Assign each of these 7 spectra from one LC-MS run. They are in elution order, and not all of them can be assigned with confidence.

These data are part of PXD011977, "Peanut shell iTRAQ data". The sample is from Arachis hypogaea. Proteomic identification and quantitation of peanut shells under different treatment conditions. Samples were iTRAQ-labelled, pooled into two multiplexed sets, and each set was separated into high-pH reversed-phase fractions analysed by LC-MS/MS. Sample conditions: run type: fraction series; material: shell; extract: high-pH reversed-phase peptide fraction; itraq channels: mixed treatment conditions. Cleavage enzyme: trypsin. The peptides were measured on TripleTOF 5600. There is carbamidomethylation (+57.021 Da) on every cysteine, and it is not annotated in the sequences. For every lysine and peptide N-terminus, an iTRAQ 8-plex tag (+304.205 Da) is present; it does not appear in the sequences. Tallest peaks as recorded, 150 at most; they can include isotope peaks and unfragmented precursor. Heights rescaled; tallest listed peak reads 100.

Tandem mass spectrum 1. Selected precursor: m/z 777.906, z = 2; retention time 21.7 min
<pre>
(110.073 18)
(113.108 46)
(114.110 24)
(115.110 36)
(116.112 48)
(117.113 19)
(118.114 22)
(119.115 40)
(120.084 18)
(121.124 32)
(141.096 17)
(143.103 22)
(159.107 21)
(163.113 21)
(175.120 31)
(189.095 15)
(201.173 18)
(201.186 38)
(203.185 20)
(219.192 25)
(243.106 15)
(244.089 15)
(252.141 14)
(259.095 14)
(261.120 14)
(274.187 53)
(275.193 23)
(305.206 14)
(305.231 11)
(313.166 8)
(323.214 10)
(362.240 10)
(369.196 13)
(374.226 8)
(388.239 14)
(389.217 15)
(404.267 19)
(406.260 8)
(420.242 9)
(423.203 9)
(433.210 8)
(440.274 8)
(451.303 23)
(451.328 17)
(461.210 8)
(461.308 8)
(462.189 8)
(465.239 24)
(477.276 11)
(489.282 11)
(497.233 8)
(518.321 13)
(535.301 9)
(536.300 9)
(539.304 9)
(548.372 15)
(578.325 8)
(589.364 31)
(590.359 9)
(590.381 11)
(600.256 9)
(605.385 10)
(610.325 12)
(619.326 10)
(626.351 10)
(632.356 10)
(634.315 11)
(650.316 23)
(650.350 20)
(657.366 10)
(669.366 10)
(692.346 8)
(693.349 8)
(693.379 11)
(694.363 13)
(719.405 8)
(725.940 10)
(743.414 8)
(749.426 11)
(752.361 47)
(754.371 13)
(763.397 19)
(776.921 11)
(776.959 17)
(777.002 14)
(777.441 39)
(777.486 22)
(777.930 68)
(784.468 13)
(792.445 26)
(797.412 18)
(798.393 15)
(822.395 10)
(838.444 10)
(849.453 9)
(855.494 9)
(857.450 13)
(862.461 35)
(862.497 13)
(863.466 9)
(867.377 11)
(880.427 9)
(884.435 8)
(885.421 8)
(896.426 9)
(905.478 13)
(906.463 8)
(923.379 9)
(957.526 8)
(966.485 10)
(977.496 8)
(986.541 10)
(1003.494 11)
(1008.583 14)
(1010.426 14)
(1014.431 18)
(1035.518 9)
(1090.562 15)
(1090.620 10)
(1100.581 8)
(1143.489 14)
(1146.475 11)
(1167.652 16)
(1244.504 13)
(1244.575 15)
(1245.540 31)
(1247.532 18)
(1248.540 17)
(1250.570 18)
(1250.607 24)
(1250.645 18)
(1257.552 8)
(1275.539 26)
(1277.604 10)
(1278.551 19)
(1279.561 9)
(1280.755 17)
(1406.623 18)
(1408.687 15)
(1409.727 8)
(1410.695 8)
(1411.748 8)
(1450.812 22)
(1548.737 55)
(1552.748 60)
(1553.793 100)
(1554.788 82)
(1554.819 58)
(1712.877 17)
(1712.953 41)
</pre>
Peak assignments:
reporter ion: 113.108
reporter ion: 114.110
reporter ion: 115.110
reporter ion: 116.112
reporter ion: 117.113
reporter ion: 118.114
reporter ion: 119.115
y1: 175.120
cleaved tag: 305.206
b1: 465.239
b2: 578.325
y5: 650.316
b3: 693.349
y6: 763.397
y7: 862.461
y7 13C: 863.466
b5: 905.478
y8: 977.496
y9: 1090.562
Leading candidate: CLDVLPSQYR
Match probability: 90%
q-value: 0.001 | Observed mass: 1553.797 Da

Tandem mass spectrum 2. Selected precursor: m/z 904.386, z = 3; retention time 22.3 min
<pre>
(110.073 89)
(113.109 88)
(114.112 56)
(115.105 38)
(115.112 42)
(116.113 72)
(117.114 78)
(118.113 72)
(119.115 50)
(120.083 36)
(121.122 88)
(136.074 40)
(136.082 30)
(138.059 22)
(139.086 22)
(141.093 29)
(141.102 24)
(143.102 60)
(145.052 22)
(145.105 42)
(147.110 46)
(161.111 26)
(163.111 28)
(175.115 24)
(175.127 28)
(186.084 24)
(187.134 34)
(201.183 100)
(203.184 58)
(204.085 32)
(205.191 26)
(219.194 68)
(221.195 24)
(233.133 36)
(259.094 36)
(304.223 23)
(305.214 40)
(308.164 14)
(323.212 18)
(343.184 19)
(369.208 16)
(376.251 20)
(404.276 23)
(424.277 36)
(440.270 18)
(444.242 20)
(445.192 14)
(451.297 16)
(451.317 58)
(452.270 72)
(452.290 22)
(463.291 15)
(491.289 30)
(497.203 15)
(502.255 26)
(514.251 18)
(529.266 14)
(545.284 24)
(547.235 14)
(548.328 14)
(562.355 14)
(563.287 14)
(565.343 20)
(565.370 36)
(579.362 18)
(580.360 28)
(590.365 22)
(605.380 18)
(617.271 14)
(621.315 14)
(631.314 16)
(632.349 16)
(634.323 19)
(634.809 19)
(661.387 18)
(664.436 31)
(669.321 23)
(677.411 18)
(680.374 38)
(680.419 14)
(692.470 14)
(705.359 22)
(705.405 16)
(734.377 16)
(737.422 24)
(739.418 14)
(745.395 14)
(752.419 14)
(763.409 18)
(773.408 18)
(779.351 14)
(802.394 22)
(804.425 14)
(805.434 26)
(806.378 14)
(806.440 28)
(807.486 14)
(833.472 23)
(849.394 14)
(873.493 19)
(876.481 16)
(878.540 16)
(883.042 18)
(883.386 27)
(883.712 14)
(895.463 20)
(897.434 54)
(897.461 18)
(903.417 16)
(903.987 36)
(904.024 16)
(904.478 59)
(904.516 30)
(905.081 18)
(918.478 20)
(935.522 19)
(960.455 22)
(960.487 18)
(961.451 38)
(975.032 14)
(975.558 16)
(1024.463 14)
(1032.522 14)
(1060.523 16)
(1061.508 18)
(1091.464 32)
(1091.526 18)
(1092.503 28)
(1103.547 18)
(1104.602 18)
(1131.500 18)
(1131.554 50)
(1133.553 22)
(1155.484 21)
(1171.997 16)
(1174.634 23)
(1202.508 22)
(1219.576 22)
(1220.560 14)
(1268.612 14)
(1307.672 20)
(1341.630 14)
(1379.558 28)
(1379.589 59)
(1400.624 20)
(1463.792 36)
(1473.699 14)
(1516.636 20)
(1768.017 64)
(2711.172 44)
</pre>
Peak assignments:
imm(H): 110.073
reporter ion: 113.109
reporter ion: 114.112
reporter ion: 115.105
reporter ion: 115.112
reporter ion: 116.113
reporter ion: 117.114
reporter ion: 118.113
reporter ion: 119.115
reporter ion: 121.122
imm(Y): 136.074
cleaved tag: 305.214
y3-64: 444.242
b1: 452.290
y4-64: 545.284
b2: 565.370
b8^2: 634.809
b4: 737.422
y6-64: 802.394
b5: 897.434
y8-64: 960.455
y8: 1024.463
a6: 1032.522
b6: 1060.523
b7: 1131.554
y9: 1155.484
b8: 1268.612
y11-64: 1379.589
Leading candidate: FIDGCYAHCQMGTQETWM[Oxidation]R
Match probability: 50%
Competing matches: FIDGCYAHCQM[Oxidation]GTQETWMR - 35%
The doubt is over which residue is modified.
Observed mass: 2710.136 Da

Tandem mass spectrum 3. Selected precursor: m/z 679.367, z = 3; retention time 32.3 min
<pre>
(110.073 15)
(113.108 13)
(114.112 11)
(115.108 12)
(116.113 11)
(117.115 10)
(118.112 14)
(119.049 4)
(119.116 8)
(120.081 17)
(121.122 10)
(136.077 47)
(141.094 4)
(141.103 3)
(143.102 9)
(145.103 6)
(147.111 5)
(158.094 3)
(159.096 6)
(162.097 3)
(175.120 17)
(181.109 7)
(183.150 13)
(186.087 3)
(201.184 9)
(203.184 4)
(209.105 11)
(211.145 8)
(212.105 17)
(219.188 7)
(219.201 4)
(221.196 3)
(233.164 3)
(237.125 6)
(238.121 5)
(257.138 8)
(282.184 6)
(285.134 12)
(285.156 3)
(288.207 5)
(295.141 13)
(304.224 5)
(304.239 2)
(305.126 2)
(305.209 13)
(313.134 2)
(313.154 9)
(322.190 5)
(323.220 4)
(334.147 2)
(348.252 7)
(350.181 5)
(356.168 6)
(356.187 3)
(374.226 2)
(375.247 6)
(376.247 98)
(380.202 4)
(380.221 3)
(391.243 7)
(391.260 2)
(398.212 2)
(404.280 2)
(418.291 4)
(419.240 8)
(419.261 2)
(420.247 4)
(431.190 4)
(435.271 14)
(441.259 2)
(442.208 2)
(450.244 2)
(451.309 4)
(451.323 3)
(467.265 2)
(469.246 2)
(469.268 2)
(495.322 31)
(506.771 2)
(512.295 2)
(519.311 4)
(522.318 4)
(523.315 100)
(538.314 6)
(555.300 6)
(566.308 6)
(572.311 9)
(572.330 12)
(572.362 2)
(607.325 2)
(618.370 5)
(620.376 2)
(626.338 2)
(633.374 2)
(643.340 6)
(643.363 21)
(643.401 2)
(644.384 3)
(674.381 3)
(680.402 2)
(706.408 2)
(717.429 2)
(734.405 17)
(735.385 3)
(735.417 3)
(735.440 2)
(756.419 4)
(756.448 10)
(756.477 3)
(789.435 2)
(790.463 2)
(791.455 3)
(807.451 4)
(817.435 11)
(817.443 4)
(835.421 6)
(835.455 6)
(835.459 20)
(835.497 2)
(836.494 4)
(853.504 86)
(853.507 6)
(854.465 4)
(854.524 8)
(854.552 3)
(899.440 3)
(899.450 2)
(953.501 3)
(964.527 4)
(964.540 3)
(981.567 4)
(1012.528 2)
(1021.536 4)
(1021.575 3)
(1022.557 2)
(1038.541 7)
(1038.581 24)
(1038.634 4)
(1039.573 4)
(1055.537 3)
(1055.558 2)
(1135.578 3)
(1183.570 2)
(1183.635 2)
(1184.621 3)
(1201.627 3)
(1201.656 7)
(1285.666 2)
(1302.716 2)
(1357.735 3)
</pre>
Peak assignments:
imm(H): 110.073
reporter ion: 113.108
reporter ion: 114.112
reporter ion: 115.108
reporter ion: 116.113
reporter ion: 117.115
reporter ion: 118.112
reporter ion: 119.116
reporter ion: 121.122
imm(Y): 136.077
y1-17: 158.094
y1: 175.120
int. PL-28: 183.150
int. GQ: 186.087
int. PL: 211.145
int. PN: 212.105
int. HF-28: 257.138
int. HF: 285.134
y2: 288.207
cleaved tag: 305.209
y5^2: 322.190
a1: 348.252
b1: 376.247
int. PLAH: 419.240
int. PLAH 13C: 420.247
y3: 435.271
a2: 495.322
b2: 523.315
y4-17: 555.300
int. PLAHF: 566.308
y4: 572.330
b3: 620.376
y5-17: 626.338
y11-17^2: 643.340
y5: 643.363
b4: 734.405
y6: 756.448
b5-18: 817.443
b5: 835.459
y7-17: 836.494
y7: 853.504
y8-17: 964.540
y8: 981.567
y9-17: 1021.575
y9: 1038.581
b7: 1055.537
y10-17: 1184.621
y10: 1201.656
y11-17: 1285.666
y11: 1302.716
Leading candidate: AFPNTYGQPLAHFLR
Match probability: 99%
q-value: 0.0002 | Observed mass: 2035.079 Da

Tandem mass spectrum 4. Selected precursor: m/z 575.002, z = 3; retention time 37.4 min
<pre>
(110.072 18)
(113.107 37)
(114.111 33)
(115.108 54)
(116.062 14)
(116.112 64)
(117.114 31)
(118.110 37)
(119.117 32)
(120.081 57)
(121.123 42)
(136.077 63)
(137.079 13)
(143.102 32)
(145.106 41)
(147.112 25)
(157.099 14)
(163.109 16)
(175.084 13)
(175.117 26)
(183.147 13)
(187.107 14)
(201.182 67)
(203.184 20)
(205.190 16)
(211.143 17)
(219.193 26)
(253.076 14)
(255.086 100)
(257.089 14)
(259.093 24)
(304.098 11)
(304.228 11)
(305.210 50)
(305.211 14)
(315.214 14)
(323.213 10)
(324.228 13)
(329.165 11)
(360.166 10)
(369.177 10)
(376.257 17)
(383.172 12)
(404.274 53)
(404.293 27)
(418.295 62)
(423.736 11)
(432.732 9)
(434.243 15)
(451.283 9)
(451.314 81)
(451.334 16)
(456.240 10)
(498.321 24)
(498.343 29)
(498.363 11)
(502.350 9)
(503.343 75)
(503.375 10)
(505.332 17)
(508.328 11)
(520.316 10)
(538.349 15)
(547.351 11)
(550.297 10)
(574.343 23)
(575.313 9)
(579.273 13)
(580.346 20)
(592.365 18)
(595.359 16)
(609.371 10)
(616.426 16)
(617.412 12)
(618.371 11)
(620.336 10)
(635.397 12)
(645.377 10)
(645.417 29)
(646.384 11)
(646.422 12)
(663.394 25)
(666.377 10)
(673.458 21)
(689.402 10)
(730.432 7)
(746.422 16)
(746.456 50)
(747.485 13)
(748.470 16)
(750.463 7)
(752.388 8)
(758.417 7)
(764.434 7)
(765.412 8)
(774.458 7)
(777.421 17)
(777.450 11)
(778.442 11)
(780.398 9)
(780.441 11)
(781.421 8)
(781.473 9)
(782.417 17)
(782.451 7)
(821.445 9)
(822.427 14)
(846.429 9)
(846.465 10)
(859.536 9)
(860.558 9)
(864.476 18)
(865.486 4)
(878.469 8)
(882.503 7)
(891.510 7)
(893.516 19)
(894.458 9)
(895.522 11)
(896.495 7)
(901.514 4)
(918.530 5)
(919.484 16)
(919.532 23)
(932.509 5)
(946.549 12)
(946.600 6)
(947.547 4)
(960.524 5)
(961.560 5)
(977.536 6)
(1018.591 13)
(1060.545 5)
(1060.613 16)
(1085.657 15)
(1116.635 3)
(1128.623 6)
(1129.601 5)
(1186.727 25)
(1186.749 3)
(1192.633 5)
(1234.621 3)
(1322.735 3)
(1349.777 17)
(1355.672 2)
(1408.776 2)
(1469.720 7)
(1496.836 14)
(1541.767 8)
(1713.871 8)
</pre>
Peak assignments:
reporter ion: 113.107
reporter ion: 114.111
reporter ion: 115.108
reporter ion: 116.112
reporter ion: 117.114
reporter ion: 118.110
reporter ion: 119.117
reporter ion: 121.123
y1: 175.117
y5^2: 323.213
b1: 418.295
y4: 498.343
b2: 505.332
b3: 592.365
b4-18: 645.377
y5: 645.417
y5 13C: 646.422
b4: 663.394
y6: 746.456
b5: 777.450
b6-18: 846.465
y7: 859.536
b6: 864.476
b6 13C: 865.486
b7-17: 960.524
y9: 1060.613
b10: 1322.735
Leading candidate: ISSANSLTFPILR
Match probability: 99%
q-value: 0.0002 | Observed mass: 1721.984 Da

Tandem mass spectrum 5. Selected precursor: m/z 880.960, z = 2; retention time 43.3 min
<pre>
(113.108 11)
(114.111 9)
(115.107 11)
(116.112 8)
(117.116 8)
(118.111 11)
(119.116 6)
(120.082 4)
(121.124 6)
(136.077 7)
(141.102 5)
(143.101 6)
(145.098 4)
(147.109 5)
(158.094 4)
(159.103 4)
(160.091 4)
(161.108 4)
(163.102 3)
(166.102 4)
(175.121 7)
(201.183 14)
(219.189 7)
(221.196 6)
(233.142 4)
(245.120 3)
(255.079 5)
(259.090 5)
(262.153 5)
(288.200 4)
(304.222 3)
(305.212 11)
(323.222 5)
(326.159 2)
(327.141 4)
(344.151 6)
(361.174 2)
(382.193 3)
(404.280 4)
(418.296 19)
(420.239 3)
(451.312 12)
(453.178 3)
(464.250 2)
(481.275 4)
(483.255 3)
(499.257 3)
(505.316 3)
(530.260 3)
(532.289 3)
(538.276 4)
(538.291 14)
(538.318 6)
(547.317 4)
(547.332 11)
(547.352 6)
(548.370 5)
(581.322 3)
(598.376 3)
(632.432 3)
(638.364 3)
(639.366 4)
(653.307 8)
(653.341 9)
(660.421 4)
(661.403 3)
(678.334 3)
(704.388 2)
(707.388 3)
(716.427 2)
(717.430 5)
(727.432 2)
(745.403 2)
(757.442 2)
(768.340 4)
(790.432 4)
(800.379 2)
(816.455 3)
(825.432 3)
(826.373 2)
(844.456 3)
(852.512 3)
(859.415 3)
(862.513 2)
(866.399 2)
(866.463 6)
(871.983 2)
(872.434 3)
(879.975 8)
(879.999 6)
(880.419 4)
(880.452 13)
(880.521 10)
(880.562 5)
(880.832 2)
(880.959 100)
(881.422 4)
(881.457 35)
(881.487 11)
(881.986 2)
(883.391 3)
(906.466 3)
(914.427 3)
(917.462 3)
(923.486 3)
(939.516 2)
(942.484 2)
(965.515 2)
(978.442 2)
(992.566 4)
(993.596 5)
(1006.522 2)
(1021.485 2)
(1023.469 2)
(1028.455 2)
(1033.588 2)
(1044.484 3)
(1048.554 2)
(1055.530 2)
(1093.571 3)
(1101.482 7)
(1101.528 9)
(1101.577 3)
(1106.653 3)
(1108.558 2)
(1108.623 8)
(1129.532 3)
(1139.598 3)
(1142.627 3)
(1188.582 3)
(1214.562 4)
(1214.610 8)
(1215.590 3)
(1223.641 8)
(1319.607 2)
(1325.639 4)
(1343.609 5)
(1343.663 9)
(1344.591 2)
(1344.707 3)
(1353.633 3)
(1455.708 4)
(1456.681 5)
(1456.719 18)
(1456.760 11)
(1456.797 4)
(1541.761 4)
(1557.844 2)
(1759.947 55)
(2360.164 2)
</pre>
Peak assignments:
reporter ion: 113.108
reporter ion: 114.111
reporter ion: 115.107
reporter ion: 116.112
reporter ion: 117.116
reporter ion: 118.111
reporter ion: 119.116
imm(Y): 136.077
y1-17: 158.094
y1: 175.121
y2-17: 245.120
y2: 262.153
cleaved tag: 305.212
b1: 418.296
y4: 538.291
b2: 547.332
a3: 632.432
b3: 660.421
y6: 768.340
b5-18: 862.513
parent-18^2: 871.983
b6: 993.596
y8: 1044.484
y9: 1101.528
b7: 1108.623
y10: 1214.610
b8: 1223.641
y11-18: 1325.639
y11: 1343.663
Leading candidate: LEIGYIDDYLSR
Match probability: 99%
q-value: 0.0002 | Observed mass: 1759.905 Da

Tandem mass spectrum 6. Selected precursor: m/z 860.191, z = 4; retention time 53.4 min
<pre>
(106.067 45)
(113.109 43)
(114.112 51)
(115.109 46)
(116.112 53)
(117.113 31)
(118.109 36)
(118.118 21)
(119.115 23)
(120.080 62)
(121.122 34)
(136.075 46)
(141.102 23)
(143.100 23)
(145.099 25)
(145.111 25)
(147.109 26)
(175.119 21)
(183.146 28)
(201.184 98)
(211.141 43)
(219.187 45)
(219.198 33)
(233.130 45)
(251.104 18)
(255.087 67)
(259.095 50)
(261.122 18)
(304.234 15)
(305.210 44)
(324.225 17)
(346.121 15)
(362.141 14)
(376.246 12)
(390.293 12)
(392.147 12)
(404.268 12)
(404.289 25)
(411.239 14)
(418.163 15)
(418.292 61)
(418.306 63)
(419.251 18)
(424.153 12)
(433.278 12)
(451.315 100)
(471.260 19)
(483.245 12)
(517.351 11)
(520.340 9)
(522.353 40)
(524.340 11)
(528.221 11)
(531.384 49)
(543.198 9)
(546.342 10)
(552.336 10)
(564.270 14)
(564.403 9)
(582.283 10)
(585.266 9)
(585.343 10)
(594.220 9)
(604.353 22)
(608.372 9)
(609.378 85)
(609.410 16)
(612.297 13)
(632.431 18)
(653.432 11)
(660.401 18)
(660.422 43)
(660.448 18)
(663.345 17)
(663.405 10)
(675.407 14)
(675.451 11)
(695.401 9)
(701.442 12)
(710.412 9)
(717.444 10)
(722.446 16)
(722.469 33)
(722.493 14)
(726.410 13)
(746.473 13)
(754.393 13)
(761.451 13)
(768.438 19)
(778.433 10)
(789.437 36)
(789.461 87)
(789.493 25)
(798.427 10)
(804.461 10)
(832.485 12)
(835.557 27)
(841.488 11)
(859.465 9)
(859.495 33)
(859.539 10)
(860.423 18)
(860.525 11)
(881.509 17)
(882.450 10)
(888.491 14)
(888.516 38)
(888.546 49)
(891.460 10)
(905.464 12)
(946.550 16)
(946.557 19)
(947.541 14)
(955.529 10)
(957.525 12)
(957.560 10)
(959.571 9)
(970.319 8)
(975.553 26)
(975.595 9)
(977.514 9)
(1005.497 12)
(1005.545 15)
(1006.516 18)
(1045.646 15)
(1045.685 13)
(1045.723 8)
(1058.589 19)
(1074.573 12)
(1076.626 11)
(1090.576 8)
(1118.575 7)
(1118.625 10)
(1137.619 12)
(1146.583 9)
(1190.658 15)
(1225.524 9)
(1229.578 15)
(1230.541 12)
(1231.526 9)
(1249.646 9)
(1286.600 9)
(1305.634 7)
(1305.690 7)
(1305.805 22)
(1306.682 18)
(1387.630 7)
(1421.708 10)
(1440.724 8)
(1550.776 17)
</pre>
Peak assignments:
reporter ion: 113.109
reporter ion: 114.112
reporter ion: 115.109
reporter ion: 116.112
reporter ion: 117.113
reporter ion: 118.109
reporter ion: 118.118
reporter ion: 119.115
reporter ion: 121.122
imm(Y): 136.075
cleaved tag: 305.210
int. PLI: 324.225
int. TED: 346.121
a1: 390.293
b1: 418.292
y1: 451.315
int. PYPL: 471.260
y2: 522.353
int. PLIIS: 524.340
b2: 531.384
y3: 609.378
a3: 632.431
b3: 660.422
y10-17^2: 710.412
y4: 722.469
b4: 789.461
y5: 835.557
b5: 888.546
b6-18: 957.560
b6: 975.553
y7: 1045.685
b7-18: 1058.589
b7: 1076.626
b8: 1190.658
b9: 1305.690
y9: 1305.805
Leading candidate: LLEEVSTNDSTEDYTMPYPLIISAK
Match probability: 99%
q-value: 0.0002 | Observed mass: 3436.735 Da

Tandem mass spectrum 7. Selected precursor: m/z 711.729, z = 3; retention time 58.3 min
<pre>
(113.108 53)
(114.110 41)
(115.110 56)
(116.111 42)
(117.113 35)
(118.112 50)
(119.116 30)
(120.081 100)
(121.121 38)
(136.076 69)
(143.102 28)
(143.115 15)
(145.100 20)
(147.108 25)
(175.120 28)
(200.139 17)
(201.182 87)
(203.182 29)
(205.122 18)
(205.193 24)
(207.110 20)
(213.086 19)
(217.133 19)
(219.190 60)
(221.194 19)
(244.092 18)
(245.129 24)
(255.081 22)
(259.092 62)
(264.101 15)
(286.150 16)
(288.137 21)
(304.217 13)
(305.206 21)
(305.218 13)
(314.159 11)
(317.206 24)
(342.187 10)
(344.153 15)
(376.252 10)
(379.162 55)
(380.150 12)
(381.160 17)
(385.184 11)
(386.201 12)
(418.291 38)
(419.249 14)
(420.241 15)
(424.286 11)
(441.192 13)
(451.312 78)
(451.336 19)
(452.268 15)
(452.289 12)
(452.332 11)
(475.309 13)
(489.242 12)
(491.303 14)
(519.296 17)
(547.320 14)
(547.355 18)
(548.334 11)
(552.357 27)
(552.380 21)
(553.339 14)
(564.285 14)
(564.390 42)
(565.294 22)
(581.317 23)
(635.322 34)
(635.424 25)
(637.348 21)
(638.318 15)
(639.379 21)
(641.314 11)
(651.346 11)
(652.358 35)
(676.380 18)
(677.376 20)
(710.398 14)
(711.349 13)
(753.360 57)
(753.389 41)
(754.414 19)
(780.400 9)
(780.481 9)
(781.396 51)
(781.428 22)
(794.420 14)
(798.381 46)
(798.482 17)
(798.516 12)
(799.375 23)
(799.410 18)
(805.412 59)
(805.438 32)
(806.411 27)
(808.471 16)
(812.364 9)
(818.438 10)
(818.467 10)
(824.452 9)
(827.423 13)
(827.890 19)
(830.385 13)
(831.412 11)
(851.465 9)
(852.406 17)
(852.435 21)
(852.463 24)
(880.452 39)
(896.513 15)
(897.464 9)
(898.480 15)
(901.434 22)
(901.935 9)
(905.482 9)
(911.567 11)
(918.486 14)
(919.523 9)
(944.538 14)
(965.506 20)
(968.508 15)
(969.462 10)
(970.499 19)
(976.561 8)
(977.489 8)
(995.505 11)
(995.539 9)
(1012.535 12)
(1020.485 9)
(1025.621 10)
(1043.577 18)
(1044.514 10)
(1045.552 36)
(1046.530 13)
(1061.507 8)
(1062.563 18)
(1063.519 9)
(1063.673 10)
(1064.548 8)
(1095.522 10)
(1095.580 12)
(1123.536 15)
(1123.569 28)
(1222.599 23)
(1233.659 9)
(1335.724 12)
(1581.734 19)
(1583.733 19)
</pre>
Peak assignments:
reporter ion: 113.108
reporter ion: 114.110
reporter ion: 115.110
reporter ion: 116.111
reporter ion: 117.113
reporter ion: 118.112
reporter ion: 119.116
reporter ion: 121.121
imm(Y): 136.076
a1: 424.286
y1: 451.312
b1: 452.289
a2: 553.339
b2: 581.317
b3: 652.358
b4: 781.396
y4: 798.516
b6-18: 977.489
b6: 995.505
b7: 1123.569
b9: 1335.724
Leading candidate: FEAEVDQVLYALK
Match probability: 90%
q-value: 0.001 | Observed mass: 2132.165 Da